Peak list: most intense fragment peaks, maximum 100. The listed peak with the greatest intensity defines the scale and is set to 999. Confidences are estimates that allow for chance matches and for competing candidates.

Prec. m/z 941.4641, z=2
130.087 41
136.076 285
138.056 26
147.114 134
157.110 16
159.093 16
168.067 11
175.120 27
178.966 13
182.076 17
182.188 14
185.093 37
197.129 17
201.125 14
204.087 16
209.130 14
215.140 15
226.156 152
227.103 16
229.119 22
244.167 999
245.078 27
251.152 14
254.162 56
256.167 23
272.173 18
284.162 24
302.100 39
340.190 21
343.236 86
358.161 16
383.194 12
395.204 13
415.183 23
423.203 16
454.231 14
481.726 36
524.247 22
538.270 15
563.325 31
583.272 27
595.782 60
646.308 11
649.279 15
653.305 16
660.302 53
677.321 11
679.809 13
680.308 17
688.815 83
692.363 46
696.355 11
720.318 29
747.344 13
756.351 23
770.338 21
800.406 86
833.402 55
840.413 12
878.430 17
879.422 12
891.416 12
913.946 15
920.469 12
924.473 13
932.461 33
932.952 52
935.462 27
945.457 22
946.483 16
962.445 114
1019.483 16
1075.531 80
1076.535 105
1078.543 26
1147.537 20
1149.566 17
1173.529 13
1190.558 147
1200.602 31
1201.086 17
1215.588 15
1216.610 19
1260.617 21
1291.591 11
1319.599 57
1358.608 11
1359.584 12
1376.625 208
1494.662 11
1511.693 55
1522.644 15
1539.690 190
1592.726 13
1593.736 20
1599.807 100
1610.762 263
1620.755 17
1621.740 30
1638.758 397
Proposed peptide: no peptide assigned

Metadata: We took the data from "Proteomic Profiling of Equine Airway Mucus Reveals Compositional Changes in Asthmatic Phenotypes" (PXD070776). The sample derives from Equus caballus. Proteolytic enzyme: trypsin. Mass spectrometer Q Exactive HF, fragmentation HCD.